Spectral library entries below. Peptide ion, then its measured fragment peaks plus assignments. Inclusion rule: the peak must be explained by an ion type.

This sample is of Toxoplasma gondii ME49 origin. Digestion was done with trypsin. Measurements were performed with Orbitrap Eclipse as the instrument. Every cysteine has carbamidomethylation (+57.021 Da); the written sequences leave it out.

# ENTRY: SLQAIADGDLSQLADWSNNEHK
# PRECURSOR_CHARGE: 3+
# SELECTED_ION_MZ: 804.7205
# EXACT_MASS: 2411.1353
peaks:
MZ:129.103 y:0.169 label:y1-H2O / MZ:173.129 y:0.944 label:a2 / MZ:200.103 y:0.254 label:internal QA / MZ:201.123 y:0.602 label:b2 / MZ:284.170 y:0.199 label:y2 /
MZ:313.187 y:0.280 label:internal LQA / MZ:329.182 y:0.841 label:b3 / MZ:359.121 y:0.296 label:internal ADGD / MZ:400.221 y:1.000 label:b4 / MZ:527.257 y:0.215 label:y4 /
MZ:641.304 y:0.231 label:y5 / MZ:728.333 y:0.618 label:y6 / MZ:914.413 y:0.611 label:y7 / MZ:950.429 y:0.419 label:y17++ / MZ:1006.977 y:0.239 label:y18++ /
MZ:1029.440 y:0.750 label:y8 / MZ:1100.476 y:0.995 label:y9 / MZ:1213.560 y:0.782 label:y10 / MZ:1428.658 y:0.498 label:y12
Confidence: 99%

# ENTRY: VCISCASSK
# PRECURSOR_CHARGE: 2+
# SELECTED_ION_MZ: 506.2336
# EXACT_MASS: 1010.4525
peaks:
MZ:84.080 y:0.050 label:imm K-NH3 / MZ:86.096 y:0.156 label:imm L/I / MZ:129.102 y:0.091 label:y1-H2O / MZ:130.086 y:0.043 label:y1-NH3 / MZ:133.043 y:0.043 label:imm C(cam) /
MZ:147.112 y:0.086 label:y1 / MZ:232.112 y:0.143 label:a2 / MZ:234.145 y:0.063 label:y2 / MZ:246.127 y:0.174 label:internal CI-CO / MZ:260.106 y:0.422 label:b2 /
MZ:274.123 y:0.062 label:internal CI / MZ:319.105 y:0.035 label:internal SCA / MZ:321.178 y:0.132 label:y3 / MZ:392.215 y:0.084 label:y4 / MZ:447.696 y:0.059 label:y8-H2O++ /
MZ:456.699 y:0.135 label:y8++ / MZ:552.246 y:0.131 label:y5 / MZ:639.277 y:0.713 label:y6 / MZ:734.348 y:0.058 label:y7-H2O / MZ:752.361 y:1.000 label:y7 /
MZ:894.384 y:0.034 label:y8-H2O / MZ:912.391 y:0.427 label:y8
Confidence: 99%

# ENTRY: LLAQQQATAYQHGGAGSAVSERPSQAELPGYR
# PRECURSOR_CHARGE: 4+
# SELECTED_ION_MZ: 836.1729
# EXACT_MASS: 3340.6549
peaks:
MZ:199.180 y:0.388 label:a2 / MZ:200.103 y:0.121 label:internal AQ / MZ:227.176 y:0.354 label:b2 / MZ:605.342 y:0.095 label:y5 / MZ:709.354 y:0.262 label:y21+++ /
MZ:806.398 y:0.102 label:y23+++ / MZ:830.071 y:0.306 label:y24+++ / MZ:863.757 y:0.434 label:y25+++ / MZ:873.938 y:0.085 label:y16++ / MZ:887.436 y:0.664 label:y26+++ /
MZ:902.451 y:0.180 label:y17++ / MZ:918.447 y:0.089 label:b19-NH3++ / MZ:930.121 y:0.493 label:y27+++ / MZ:937.974 y:0.092 label:y18++ / MZ:966.481 y:0.225 label:y19++ /
MZ:972.806 y:0.465 label:y28+++ / MZ:994.997 y:1.000 label:y20++ / MZ:1015.492 y:0.142 label:y29+++ / MZ:1039.173 y:0.728 label:y30+++ / MZ:1063.524 y:0.711 label:y21++ /
MZ:1117.571 y:0.112 label:y10 / MZ:1127.551 y:0.289 label:y22++ / MZ:1209.085 y:0.272 label:y23++ / MZ:1244.608 y:0.241 label:y24++ / MZ:1295.134 y:0.193 label:y25++ /
MZ:1330.643 y:0.134 label:y26++
Confidence: 99%